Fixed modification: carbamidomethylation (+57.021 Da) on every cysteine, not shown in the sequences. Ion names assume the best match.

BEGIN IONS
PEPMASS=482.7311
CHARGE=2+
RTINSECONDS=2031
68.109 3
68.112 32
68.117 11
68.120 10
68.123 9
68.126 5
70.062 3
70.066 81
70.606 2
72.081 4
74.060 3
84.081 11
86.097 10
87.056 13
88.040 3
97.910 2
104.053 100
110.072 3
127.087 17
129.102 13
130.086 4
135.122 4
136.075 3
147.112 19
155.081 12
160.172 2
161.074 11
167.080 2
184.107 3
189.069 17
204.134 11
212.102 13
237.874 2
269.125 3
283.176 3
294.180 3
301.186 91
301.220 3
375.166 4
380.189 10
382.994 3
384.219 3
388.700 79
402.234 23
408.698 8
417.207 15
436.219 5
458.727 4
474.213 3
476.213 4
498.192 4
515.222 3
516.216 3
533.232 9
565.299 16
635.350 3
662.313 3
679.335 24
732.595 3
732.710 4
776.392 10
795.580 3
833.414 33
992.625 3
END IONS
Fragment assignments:
- 147.112: y1
- 204.134: y2
- 301.186: y3
- 402.234: y4
- 565.299: y5
- 679.335: y6
- 776.392: y7
- 388.700: y7 2+
- 833.414: y8
- 417.207: y8 2+
- 189.069: b2
- 129.102: y1-H2O
- 130.086: y1-NH3
- 283.176: y3-H2O
- 384.219: y4-H2O
- 662.313: y6-NH3
- 380.189: y7-NH3 2+
- 408.698: y8-NH3 2+
- 161.074: a2
- 474.213: parent-NH3 2+
- 127.087: int(GP-CO)
- 155.081: int(GP)
- 184.107: int(PN-CO)
- 212.102: int(PN)
- 269.125: int(GPN)
- 375.166: int(PNY)
- 476.213: int(PNYT)
- 70.066: P immonium
- 74.060: T immonium
- 84.081: K-NH3 immonium
- 87.056: N immonium
- 104.053: M immonium
- 136.075: Y immonium
Shortlist:
  MGPNYTPGK, probability 0.99
Elemental formula: C42H65N11O13S; Intensity explained: 81%; Cleavages seen: 8 of 8; Protein match: Elongation factor 2 (EEF2, P13639); Neutral mass: 963.448 Da; Order not shown by the fragments: none

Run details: The biological source of the sample is Homo sapiens. Conditions of this sample: strain: HCA2-hTert; material: primary fibroblasts; genotype: ATG7 knockout; treatment: heavy SILAC labeling (13C6 Arg, 13C6 Lys); time: 2 days of labeling; medium: SILAC MEM with 15% dialyzed FBS; setting: confluent quiescent culture. Which fragmentation method? HCD.